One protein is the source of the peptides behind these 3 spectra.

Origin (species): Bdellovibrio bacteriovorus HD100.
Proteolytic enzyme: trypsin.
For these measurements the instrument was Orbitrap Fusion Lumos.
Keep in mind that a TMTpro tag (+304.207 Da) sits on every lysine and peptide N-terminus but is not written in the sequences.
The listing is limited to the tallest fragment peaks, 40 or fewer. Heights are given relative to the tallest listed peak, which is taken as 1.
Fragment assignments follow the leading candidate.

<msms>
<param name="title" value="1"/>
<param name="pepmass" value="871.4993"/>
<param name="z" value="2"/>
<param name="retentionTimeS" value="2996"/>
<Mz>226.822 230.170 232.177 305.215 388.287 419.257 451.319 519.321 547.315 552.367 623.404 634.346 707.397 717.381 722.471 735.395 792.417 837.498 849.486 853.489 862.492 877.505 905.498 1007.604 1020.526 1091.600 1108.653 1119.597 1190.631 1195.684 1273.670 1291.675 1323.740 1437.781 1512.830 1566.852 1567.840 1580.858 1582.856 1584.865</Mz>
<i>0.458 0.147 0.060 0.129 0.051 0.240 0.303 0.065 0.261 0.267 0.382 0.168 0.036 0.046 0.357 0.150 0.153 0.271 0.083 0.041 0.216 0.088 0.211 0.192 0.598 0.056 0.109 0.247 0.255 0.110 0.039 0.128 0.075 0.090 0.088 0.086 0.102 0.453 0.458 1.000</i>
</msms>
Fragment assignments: 451.319 -> y1 +K; 552.367 -> y2 +T; 623.404 -> y3 +A; 722.471 -> y4 +V; 837.498 -> y5 +D; 1007.604 -> y7 +GI; 1108.653 -> y8 +T; 1195.684 -> y9 +S; 1323.740 -> y10 +Q; 419.257 -> b1 +N; 547.315 -> b2 +Q; 634.346 -> b3 +S; 735.395 -> b4 +T; 792.417 -> b5 +G; 905.498 -> b6 +I; 1020.526 -> b7 +D; 1119.597 -> b8 +V; 1190.631 -> b9 +A; 1291.675 -> b10 +T; 717.381 -> b4-H2O; 1273.670 -> b10-H2O; 519.321 -> a2; 707.397 -> a4; 877.505 -> a6; 1091.600 -> a8; 862.492 -> parent-H2O^2; 305.215 -> whole tag
Proposed sequence: NQSTGIDVATK - 0.99

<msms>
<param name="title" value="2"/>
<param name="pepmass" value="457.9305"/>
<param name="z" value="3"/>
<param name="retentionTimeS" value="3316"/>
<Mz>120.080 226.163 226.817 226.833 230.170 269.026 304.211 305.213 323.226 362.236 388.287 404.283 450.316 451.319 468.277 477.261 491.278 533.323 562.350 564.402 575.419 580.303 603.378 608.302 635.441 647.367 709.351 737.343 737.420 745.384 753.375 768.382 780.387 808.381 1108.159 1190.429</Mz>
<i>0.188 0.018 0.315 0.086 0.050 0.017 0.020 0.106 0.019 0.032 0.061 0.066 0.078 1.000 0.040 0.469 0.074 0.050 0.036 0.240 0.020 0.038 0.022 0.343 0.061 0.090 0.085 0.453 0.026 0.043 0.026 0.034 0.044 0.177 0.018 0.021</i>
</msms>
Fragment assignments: 451.319 -> y1 +K; 226.163 -> y1^2; 564.402 -> y2 +L; 635.441 -> y3 +A; 362.236 -> b1 +G; 477.261 -> b2 +D; 608.302 -> b3 +M; 737.343 -> b4 +E; 808.381 -> b5 +A; 580.303 -> a3; 709.351 -> a4; 780.387 -> a5; 305.213 -> whole tag
Proposed sequence: GDMEALK - 0.99

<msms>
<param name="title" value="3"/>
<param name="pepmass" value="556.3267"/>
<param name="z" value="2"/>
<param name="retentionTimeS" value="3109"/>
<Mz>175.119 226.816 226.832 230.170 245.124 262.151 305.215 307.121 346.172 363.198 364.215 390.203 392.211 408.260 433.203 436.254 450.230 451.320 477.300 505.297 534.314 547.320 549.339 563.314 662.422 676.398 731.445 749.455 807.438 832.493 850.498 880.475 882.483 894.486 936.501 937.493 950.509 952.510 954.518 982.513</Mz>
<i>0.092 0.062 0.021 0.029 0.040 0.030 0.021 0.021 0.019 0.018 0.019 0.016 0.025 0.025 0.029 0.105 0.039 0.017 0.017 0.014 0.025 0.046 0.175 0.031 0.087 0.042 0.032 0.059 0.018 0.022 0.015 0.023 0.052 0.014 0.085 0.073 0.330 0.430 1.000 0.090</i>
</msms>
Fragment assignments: 175.119 -> y1 +R; 262.151 -> y2 +S; 363.198 -> y3 +T; 450.230 -> y4 +S; 563.314 -> y5 +I; 676.398 -> y6 +I; 436.254 -> b1 +M; 549.339 -> b2 +I; 662.422 -> b3 +I; 749.455 -> b4 +S; 850.498 -> b5 +T; 245.124 -> y2-NH3; 346.172 -> y3-NH3; 433.203 -> y4-NH3; 731.445 -> b4-H2O; 832.493 -> b5-H2O; 408.260 -> a1; 547.320 -> parent-H2O^2; 305.215 -> whole tag
Proposed sequence: MIISTSR - 0.99

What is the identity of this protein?
Flagellar assembly factor FliW (fliW, Q6MQD1).

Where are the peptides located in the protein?
MIISTSR (1-7), GDMEALK (77-83), NQSTGIDVATK (156-166).

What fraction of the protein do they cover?
Together they cover 25 out of 175 residues (14%).